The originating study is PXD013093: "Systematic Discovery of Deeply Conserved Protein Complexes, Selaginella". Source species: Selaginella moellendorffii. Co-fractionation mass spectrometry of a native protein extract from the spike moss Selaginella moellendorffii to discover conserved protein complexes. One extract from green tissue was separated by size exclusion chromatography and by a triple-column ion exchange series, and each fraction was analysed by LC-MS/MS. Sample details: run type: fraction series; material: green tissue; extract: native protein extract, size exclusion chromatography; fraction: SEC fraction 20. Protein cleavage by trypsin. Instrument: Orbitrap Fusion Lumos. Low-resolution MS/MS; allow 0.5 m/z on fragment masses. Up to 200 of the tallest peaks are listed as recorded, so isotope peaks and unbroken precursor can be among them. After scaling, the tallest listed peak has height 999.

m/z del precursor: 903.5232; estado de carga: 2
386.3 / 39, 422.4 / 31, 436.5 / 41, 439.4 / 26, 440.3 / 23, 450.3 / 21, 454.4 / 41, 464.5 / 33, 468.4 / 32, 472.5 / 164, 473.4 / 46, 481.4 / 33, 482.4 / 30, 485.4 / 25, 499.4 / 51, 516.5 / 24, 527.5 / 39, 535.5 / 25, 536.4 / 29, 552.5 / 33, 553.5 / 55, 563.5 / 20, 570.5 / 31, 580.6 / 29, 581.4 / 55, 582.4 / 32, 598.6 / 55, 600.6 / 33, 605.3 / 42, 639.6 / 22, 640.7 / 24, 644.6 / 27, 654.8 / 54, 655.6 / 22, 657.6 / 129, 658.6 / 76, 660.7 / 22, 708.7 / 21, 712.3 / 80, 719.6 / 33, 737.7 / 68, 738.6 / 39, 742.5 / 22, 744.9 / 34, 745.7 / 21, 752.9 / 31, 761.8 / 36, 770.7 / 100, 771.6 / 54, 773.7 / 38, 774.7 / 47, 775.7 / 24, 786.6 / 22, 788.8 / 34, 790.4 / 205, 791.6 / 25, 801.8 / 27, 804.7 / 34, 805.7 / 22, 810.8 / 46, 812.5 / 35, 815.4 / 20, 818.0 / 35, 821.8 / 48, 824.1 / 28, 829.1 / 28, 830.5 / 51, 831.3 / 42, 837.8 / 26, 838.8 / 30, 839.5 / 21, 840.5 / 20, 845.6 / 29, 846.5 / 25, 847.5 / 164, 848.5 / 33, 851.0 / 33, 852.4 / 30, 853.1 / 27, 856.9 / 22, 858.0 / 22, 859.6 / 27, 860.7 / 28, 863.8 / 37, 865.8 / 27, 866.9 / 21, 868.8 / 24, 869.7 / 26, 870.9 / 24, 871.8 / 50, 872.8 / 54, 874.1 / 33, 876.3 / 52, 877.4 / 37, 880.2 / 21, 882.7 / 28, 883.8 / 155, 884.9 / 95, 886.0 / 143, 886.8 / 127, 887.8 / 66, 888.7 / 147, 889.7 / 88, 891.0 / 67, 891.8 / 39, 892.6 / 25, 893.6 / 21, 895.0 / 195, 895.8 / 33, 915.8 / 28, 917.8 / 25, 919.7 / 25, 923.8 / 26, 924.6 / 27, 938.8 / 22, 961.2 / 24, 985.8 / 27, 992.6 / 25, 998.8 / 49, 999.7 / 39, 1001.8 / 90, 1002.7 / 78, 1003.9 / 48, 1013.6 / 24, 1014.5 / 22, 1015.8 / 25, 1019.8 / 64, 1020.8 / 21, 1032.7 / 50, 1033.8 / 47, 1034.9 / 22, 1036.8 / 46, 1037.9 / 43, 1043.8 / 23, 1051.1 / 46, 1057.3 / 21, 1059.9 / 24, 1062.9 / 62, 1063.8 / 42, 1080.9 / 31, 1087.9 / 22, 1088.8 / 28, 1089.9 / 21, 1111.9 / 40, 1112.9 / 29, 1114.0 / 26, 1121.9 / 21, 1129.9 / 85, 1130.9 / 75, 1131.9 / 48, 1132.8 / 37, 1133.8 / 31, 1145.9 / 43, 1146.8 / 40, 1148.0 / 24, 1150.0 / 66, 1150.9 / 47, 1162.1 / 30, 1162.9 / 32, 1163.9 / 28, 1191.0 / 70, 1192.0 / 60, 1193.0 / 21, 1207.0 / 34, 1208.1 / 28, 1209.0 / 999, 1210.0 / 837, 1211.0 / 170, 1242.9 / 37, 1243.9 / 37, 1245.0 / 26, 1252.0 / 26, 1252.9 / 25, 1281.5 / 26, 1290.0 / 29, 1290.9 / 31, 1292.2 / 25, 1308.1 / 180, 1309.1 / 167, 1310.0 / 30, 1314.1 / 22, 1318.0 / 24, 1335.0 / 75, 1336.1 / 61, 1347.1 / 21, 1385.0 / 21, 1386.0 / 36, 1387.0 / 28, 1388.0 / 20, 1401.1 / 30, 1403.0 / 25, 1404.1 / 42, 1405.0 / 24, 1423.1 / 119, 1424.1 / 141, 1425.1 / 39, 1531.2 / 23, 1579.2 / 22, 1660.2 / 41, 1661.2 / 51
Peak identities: 472.5 [y4] | 600.6 [y5] | 657.6 [y6] | 770.7 [y7] | 883.8 [y8] | 998.8 [y9] | 1111.9 [y10] | 1209.0 [y11] | 1308.1 [y12] | 1423.1 [y13] | 712.3 [y13 2+] | 790.4 [y15 2+] | 499.4 [b5] | 598.6 [b6] | 923.8 [b9] | 1036.8 [b10] | 1335.0 [b13] | 1660.2 [b16] | 639.6 [y6-H2O] | 865.8 [y8-H2O] | 1290.0 [y12-H2O] | 481.4 [b5-H2O] | 1019.8 [b10-NH3] | 895.0 [prec-H2O 2+] | 473.4 [y4 13C] | 771.6 [y7 13C] | 884.9 [y8 13C] | 999.7 [y9 13C] | 1020.8 [b10-NH3 13C] | 1112.9 [y10 13C] | 1210.0 [y11 13C] | 1309.1 [y12 13C] | 1336.1 [b13 13C] | 1661.2 [b16 13C]
Possible peptides:
1. INGVDVPLDIIGKPLDK: 99%
Molecular formula: C82H140N20O25; Precursor mass error: +1.1 ppm; Share of listed intensity explained: 40%; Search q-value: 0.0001; Neutral mass: 1805.032 Da